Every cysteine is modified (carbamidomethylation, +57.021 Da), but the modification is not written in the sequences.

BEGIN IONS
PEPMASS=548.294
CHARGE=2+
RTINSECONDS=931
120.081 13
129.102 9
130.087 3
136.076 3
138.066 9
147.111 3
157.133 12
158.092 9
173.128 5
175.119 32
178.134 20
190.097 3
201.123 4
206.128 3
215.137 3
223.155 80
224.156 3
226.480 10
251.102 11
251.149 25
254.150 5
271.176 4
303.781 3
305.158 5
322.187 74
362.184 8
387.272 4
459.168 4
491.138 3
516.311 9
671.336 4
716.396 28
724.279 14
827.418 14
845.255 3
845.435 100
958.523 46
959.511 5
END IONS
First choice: HIEAEEVLR [0.99]
Mods: none
Theoretical neutral mass: 1094.5720 Da
Bonds covered: 6 of 8
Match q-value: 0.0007
Protein's organism: Escherichia coli
Precursor neutral mass: 1094.573 Da
Order not shown by the fragments: A4-E5, V7-L8
Annotation: {"158.09": "y1-NH3", "175.12": "y1", "223.16": "a2", "224.16": "a2 M+1", "251.15": "b2", "271.18": "y2-NH3", "362.18": "b3-H2O", "387.27": "y3", "516.31": "y4", "716.40": "y6", "827.42": "y7-H2O", "845.44": "y7", "958.52": "y8"}

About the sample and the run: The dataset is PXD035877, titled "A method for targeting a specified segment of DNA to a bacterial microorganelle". Sample species: Escherichia coli. Experimental condition: strain: JW0336 (Keio collection, lacI deletion); material: affinity-purified Pdu microcompartments; treatment: L-arabinose induction; dose: 0.4% L-arabinose; time: 1 h induction; medium: M9 minimal medium with 0.2% glucose; extract: SDS-PAGE gel band tryptic digest; method: nanoLC C18, solariX XR FT-ICR, HCD MS/MS. The peptides result from digestion with trypsin. Peptide fragmentation: HCD.